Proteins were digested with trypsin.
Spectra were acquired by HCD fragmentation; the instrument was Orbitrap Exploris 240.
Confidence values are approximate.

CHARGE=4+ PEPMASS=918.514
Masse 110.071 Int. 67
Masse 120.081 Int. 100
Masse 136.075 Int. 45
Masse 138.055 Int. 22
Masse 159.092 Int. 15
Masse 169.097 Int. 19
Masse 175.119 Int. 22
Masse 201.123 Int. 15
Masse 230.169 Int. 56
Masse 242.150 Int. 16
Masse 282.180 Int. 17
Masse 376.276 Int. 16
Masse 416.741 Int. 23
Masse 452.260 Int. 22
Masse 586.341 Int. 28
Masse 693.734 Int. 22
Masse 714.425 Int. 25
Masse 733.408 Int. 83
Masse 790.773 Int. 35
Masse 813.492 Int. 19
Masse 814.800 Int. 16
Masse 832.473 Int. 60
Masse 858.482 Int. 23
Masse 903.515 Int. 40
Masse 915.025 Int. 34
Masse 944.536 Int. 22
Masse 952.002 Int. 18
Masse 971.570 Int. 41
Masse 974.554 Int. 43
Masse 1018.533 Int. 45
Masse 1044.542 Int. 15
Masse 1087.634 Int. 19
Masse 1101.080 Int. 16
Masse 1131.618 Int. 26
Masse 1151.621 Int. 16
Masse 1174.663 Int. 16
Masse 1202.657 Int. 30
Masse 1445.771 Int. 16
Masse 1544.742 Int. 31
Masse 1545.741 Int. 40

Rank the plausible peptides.
(tmt)-LIEEVMIGEDK(tmt)LIHFSGVALGEAC(cam)TIVLR
How sure: very high
Also possible: none

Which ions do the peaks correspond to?
110.071 = immonium H; 120.081 = immonium F; 175.119 = y1; 230.169 = cleaved tag; 242.150 = int ALG; 416.741 = y7^2+; 693.734 = b14^3+; 714.425 = b4; 790.773 = b17^3+; 813.492 = b5; 832.473 = y7; 858.482 = b11^2+; 915.025 = b12^2+; 944.536 = b6; 971.570 = b13^2+; 1018.533 = y9; 1131.618 = y10; 1202.657 = y11; 1445.771 = y14

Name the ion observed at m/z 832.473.
m/z 832.473 is due to y7, that is, the last 7 residues (ACTIVLR), charge 1+.

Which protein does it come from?
T-complex protein 1 subunit beta (Cct2, P80314), residues 348 to 376.

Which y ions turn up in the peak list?
y1, y7, y9, y10, y11 and y14.

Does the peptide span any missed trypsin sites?
1 altogether: after K11.